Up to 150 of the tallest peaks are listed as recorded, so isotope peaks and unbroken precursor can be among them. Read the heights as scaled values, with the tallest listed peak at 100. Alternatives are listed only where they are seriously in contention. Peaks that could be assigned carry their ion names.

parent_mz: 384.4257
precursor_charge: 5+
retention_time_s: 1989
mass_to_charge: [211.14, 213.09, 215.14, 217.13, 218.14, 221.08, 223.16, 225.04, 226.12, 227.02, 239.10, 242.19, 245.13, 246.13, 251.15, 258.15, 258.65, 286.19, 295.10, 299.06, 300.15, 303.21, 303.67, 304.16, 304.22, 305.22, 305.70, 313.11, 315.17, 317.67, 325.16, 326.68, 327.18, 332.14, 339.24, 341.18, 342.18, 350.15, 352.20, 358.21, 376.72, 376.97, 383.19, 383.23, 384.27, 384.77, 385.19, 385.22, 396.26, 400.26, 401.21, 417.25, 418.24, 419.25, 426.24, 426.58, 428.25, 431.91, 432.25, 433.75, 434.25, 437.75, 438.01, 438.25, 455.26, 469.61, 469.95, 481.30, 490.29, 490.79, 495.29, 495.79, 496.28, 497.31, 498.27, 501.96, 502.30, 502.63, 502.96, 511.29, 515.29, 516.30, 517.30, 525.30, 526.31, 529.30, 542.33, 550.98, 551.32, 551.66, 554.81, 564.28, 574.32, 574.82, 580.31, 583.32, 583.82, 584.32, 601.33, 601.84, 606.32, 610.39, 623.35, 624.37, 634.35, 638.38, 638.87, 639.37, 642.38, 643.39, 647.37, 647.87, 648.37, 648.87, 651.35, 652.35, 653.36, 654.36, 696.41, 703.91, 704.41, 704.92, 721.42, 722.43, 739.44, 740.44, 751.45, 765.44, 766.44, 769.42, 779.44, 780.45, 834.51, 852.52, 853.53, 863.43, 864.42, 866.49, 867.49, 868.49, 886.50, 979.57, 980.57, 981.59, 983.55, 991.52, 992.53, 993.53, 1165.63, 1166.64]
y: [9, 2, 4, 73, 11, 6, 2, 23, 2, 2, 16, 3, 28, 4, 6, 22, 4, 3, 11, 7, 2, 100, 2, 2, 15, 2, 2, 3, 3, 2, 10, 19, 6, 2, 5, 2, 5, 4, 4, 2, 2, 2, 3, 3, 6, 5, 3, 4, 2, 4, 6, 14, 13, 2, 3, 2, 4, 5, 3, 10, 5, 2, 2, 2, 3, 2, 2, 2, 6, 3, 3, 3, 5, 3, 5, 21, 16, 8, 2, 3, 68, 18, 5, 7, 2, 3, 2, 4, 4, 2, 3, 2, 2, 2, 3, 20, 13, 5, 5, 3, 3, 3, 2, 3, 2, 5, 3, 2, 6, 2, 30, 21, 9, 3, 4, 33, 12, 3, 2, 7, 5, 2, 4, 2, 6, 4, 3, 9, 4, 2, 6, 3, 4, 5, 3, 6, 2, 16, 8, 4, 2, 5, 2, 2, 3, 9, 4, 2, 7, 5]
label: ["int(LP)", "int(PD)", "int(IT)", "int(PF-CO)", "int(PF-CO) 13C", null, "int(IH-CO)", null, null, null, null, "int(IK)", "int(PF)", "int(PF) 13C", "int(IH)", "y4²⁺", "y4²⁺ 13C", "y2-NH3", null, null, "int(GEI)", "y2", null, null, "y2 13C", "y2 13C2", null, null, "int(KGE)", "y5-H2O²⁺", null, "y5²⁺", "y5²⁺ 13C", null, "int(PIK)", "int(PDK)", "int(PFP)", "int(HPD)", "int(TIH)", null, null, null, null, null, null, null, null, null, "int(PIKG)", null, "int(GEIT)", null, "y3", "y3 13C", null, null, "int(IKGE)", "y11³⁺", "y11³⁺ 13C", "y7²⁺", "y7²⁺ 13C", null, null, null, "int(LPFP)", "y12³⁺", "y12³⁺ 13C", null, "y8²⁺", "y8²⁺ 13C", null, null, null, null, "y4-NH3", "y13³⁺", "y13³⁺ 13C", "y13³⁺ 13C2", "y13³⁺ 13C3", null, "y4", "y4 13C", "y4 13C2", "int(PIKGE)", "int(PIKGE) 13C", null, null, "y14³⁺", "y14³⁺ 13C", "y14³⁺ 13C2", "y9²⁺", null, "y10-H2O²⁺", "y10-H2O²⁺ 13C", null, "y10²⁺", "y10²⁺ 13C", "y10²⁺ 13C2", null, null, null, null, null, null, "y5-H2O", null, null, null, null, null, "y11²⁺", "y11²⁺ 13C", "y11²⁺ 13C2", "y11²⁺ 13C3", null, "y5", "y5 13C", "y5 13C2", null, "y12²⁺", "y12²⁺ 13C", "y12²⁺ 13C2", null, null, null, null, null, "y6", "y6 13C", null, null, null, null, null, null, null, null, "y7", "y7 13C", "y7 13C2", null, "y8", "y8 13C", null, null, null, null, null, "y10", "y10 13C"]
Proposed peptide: GLPFPIKGEITIHPDKR [99%]
Modifications: none
Chemical formula: C89H144N24O23
Bonds covered: 13 of 16
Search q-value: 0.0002
Order taken from the database: G1-P3, K16-R17

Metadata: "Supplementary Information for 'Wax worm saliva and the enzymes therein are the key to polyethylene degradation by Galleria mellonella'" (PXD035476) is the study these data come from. Sample organism: Galleria mellonella. Saliva diluted in Tris-Cl/NaCl/DTT/glycerol buffer; tryptic peptides separated on Easy-nLC 1000 with PepMap C18 (15 cm), 60 min gradient; Q Exactive HF, data-dependent top-15 HCD, positive mode; Sequest/Proteome Discoverer search. Conditions of this sample: material: saliva; time: larva; medium: beeswax. Digestion enzyme: trypsin. MS/MS acquired on Q Exactive HF.